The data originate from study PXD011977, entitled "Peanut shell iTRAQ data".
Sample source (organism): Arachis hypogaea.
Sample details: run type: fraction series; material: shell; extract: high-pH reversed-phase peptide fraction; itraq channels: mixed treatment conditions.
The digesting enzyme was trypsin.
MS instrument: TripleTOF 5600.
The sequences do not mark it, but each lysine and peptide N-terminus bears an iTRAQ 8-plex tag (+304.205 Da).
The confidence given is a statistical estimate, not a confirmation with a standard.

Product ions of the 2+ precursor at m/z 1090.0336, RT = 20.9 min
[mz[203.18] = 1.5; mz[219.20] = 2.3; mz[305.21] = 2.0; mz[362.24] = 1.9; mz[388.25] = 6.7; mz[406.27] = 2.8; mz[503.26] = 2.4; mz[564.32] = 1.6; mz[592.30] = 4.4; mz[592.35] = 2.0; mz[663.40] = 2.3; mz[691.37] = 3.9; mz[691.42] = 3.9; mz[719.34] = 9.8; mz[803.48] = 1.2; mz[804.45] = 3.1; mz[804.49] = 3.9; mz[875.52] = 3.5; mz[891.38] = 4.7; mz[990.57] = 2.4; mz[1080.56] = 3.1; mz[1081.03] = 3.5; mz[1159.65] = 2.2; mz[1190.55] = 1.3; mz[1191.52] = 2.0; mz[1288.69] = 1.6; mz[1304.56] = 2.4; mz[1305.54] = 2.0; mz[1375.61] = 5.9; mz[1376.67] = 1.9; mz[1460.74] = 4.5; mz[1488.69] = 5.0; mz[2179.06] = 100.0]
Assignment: TGEVIANVAEGDSEDVNR [0.90]
Modified residues: only the fixed ones
Theoretical neutral mass: 2178.0707 Da
Explained intensity: 28%
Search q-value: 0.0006
Protein match: aldehyde dehydrogenase (NAD(+)) (Ahy_A05g022516, A0A445D0R5)
Organism: Arachis hypogaea
Precursor neutral mass: 2178.053 Da
Annotation: 305.21 (cleaved tag) | 406.27 (b1) | 503.26 (y4) | 564.32 (a3) | 719.34 (y6) | 804.49 (b5) | 875.52 (b6) | 891.38 (y8) | 1081.03 (precursor-H2O++) | 1159.65 (b9) | 1288.69 (b10) | 1304.56 (y12) | 1375.61 (y13) | 1460.74 (b12) | 1488.69 (y14)